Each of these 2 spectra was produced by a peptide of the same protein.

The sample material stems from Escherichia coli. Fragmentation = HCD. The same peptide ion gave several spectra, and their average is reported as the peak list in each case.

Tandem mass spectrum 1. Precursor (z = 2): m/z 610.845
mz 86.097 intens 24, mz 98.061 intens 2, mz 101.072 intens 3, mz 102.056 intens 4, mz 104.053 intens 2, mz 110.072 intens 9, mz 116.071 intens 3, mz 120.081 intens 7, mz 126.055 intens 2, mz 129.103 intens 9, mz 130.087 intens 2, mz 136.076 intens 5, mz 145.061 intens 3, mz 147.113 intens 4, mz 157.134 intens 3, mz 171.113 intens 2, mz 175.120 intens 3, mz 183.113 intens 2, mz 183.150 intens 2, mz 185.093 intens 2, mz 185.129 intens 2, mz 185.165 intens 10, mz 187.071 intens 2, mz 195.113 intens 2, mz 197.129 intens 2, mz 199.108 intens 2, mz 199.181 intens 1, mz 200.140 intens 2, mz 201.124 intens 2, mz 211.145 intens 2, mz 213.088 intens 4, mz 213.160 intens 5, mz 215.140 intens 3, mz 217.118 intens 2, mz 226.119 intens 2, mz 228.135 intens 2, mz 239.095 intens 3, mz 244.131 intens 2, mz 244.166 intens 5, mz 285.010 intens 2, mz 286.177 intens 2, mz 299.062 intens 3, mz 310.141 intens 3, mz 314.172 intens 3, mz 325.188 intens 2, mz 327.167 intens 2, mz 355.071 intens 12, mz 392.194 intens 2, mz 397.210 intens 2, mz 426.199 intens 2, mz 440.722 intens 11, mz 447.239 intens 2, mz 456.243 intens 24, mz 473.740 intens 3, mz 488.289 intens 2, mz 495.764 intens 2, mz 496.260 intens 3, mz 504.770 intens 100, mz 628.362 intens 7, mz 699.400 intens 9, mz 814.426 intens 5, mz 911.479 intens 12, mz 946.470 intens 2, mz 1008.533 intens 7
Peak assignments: imm. L/I = 86.097 | imm. M = 104.053 | y1-H2O = 129.103 | y1-NH3 = 130.087 | y1 = 147.113 | internal-PD-CO = 185.093 | a2 = 185.165 | internal-DA = 187.071 | internal-PP = 195.113 | internal-VP = 197.129 | internal-PD = 213.088 | b2 = 213.160 | y2 = 244.166 | internal-PPD = 310.141 | y8-H2O++ = 447.239 | y8++ = 456.243 | y9-H2O++ = 495.764 | y9-NH3++ = 496.260 | y9++ = 504.770 | y5 = 628.362 | y6 = 699.400 | y7 = 814.426 | y8 = 911.479 | y9 = 1008.533
Sequence: IVPPDAPMRPK
Certainty: 0.99

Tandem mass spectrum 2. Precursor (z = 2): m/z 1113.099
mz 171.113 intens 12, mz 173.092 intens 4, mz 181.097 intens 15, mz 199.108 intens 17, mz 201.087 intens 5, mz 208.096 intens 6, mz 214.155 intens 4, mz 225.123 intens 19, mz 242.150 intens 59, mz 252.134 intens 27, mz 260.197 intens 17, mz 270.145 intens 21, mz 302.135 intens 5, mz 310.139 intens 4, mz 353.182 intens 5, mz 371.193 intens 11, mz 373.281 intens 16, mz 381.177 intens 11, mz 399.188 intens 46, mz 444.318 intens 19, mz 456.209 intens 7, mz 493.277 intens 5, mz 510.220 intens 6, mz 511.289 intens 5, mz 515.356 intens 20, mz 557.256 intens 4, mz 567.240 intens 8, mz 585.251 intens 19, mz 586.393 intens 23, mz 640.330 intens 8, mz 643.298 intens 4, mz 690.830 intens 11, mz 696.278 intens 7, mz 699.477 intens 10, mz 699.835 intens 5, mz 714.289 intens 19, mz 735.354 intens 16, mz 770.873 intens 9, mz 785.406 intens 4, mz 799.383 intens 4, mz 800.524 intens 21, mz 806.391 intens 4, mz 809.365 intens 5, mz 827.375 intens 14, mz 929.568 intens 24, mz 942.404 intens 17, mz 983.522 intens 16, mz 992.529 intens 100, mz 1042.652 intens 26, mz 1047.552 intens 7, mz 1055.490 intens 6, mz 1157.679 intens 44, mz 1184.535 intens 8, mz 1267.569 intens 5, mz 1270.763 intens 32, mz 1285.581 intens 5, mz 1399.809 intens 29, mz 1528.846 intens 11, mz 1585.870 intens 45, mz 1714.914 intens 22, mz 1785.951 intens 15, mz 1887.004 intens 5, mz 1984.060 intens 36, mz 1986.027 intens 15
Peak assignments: internal-PT-CO = 171.113 | internal-TA = 173.092 | internal-PT-H2O = 181.097 | internal-PT = 199.108 | internal-AE = 201.087 | a2 = 214.155 | b2-NH3 = 225.123 | b2 = 242.150 | internal-PTA-H2O = 252.134 | y2 = 260.197 | internal-PTA = 270.145 | internal-TAE = 302.135 | y3 = 373.281 | internal-PTAE = 399.188 | y4 = 444.318 | internal-PTAEG = 456.209 | b5-H2O = 493.277 | b5 = 511.289 | y5 = 515.356 | internal-PTAEGE = 585.251 | y6 = 586.393 | b6 = 640.330 | y7 = 699.477 | y8 = 800.524 | b8-NH3 = 809.365 | y9 = 929.568 | y19-H2O++ = 983.522 | y19++ = 992.529 | y10 = 1042.652 | y20-H2O++ = 1047.552 | y11 = 1157.679 | y12 = 1270.763 | y13 = 1399.809 | y14 = 1528.846 | y15 = 1585.870 | y16 = 1714.914 | y17 = 1785.951 | y18 = 1887.004 | y19 = 1984.060
Sequence: IQPTAEGEELDLETLAAALLK
Certainty: 0.99

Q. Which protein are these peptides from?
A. ATP-dependent RNA helicase DeaD (deaD, P0A9P6).

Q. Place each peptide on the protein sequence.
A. IQPTAEGEELDLETLAAALLK (410-430), IVPPDAPMRPK (439-449).

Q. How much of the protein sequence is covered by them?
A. 32 of its 629 residues (5%).